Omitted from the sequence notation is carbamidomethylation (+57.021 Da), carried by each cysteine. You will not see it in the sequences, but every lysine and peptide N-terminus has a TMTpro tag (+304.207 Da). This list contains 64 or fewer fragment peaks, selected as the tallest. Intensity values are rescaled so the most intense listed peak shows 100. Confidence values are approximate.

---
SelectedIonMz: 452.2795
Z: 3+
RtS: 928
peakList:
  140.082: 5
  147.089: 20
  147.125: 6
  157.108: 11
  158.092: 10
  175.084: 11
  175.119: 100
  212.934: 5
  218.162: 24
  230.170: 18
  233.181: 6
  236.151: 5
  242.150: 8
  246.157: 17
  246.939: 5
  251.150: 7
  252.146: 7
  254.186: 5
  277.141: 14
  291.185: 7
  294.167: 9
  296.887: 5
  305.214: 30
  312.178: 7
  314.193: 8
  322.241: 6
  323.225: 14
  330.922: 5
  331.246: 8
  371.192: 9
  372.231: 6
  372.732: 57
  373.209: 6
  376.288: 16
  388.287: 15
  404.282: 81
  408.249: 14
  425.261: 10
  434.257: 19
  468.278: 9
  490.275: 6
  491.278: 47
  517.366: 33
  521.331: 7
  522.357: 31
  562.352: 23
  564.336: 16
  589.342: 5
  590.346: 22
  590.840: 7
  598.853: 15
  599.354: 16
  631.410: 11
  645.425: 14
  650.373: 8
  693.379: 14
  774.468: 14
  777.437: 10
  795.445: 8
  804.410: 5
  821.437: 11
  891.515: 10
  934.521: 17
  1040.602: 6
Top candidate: VLQEIHRR
Probability correct: 0.99
Theoretical neutral mass: 1353.8166 Da; Share of listed intensity explained: 41%; Bonds covered: 6 of 7; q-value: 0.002; Protein: Inactive dipeptidyl peptidase 10 (Dpp10, Q6Q629); Organism: Rattus norvegicus; Neutral mass: 1353.817 Da; Stretches of unproven order: H6-R7
Peak labels: 157.108: y1-H2O, 158.092: y1-NH3, 175.119: y1, 291.185: y4²⁺, 305.214: whole tag, 314.193: y2-NH3, 371.192: internal LQE, 376.288: a1, 404.282: b1, 468.278: y3, 517.366: b2, 564.336: y4-NH3, 645.425: b3, 693.379: y5-NH3, 774.468: b4, 821.437: y6-NH3, 934.521: y7-NH3

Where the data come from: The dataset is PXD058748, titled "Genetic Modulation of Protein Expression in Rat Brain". The sample under study is from Rattus norvegicus. Conditions of this sample: material: whole brain. Enzymatic digestion was performed using trypsin. Instrument: Orbitrap Fusion, HCD.